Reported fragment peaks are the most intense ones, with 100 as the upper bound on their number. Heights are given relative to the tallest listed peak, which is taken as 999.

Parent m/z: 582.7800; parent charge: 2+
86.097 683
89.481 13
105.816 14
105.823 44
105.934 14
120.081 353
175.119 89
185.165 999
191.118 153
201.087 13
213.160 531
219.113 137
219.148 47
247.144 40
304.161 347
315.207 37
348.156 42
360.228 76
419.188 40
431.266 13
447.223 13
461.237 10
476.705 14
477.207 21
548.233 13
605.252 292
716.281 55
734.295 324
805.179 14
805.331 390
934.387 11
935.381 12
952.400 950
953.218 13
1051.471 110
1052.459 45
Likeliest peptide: IVFAEGEDER (80%); or LVFAEGEDER (20%)
Marked peaks under the best match: 175.119 y1, 304.161 y2, 419.188 y3, 548.233 y4, 605.252 y5, 734.295 y6, 805.331 y7, 952.400 y8, 476.705 y8++, 1051.471 y9, 213.160 b2, 360.228 b3, 431.266 b4, 716.281 y6-H2O, 934.387 y8-H2O, 935.381 y8-NH3, 185.165 a2, 191.118 FA-CO internal, 201.087 AE internal, 219.113 FA internal, 219.148 VF-CO internal, 247.144 VF internal, 348.156 FAE internal, 447.223 VFAE internal, 86.097 immonium L/I, 120.081 immonium F

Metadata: Sampled organism(s): Paracoccus denitrificans SD1. Recorded for this sample: material: cells. Proteolytic enzyme: trypsin. Instrument: Orbitrap Exploris 480, HCD.